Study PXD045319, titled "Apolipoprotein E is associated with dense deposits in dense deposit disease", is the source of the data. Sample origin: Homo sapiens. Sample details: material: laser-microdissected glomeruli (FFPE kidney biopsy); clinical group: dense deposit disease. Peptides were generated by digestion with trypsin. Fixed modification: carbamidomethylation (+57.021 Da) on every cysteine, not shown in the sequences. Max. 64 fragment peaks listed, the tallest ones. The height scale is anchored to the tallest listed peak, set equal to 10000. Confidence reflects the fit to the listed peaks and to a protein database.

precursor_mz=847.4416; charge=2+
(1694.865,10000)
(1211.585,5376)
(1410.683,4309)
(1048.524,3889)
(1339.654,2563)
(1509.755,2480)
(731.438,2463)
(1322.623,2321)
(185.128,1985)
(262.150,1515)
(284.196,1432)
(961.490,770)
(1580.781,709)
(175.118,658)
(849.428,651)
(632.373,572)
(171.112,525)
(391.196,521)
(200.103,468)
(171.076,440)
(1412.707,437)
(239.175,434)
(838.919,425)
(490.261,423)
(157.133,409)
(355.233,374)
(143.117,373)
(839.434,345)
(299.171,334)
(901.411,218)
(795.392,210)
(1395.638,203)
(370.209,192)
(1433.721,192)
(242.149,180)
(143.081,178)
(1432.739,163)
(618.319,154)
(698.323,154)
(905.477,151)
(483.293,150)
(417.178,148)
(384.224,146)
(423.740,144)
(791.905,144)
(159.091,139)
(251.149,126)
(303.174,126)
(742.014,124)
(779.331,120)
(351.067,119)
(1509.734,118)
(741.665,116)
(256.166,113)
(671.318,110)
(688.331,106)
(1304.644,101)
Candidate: IAVAQYSDDVK[Methyl]VESR
Confidence in the match: 90%
Calculated mass: 1692.8683 Da | Mass error: +0.2 ppm | Explained intensity: 70% | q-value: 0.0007 | Taxon: Homo sapiens
Fragment ions: internal AV-CO at 143.117, a2 at 157.133, internal AV at 171.112, y1 at 175.118, b2 at 185.128, internal AQ at 200.103, internal AVA at 242.149, y2 at 262.150, b3 at 284.196, internal VAQ at 299.171, b4 at 355.233, internal AVAQ at 370.209, y3 at 391.196, y7++ at 423.740, b5 at 483.293, y4 at 490.261, y5 at 632.373, y6 at 731.438, parent-NH3++ at 838.919, y8 at 961.490, y9 at 1048.524, y10 at 1211.585, y11-NH3 at 1322.623, y11 at 1339.654, y12 at 1410.683, b13 at 1432.739, y13 at 1509.755, y14 at 1580.781